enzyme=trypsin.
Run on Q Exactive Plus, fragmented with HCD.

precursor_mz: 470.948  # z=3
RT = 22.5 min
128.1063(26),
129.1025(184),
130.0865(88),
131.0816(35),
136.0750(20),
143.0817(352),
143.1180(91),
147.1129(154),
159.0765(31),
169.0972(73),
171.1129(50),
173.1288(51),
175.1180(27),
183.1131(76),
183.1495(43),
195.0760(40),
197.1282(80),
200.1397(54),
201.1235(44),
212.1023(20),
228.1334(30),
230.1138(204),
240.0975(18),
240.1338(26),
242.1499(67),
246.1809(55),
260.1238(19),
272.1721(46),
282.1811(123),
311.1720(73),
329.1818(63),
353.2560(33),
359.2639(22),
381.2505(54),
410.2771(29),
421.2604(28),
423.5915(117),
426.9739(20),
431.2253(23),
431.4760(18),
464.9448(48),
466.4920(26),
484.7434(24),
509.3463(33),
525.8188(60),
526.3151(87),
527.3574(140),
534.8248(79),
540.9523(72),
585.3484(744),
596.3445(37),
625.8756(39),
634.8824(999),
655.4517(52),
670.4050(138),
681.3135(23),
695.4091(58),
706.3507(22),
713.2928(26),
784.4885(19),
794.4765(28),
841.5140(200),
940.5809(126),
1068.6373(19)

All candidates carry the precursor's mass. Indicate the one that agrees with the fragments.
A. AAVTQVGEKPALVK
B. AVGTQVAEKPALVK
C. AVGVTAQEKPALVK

A: AAVTQVGEKPALVK. The number of matched b and y ions is 16 for A, 10 for B and 9 for C.

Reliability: 0.99
Interpreted peaks:
129.1025	y1-H2O
130.0865	y1-NH3
143.0817	b2
143.1180	int(AV-CO)
147.1129	y1
169.0972	int(PA)
171.1129	int(AV)
173.1288	int(VT-CO)
183.1131	int(VT-H2O)
200.1397	int(QV-CO)
201.1235	int(VT)
212.1023	int(TQ-H2O)
228.1334	int(QV)
230.1138	int(TQ)
242.1499	b3
246.1809	y2
282.1811	int(PAL)
311.1720	int(VTQ-H2O)
329.1818	int(VTQ)
359.2639	y3
381.2505	int(PALV)
410.2771	int(KPAL)
421.2604	y8(2+)
423.5915	y12(3+)
464.9448	parent-H2O(3+)
525.8188	y10-H2O(2+)
526.3151	y10-NH3(2+)
527.3574	y5
534.8248	y10(2+)
585.3484	y11(2+)
625.8756	y12-H2O(2+)
634.8824	y12(2+)
655.4517	y6
670.4050	y13(2+)
784.4885	y7
841.5140	y8
940.5809	y9
1068.6373	y10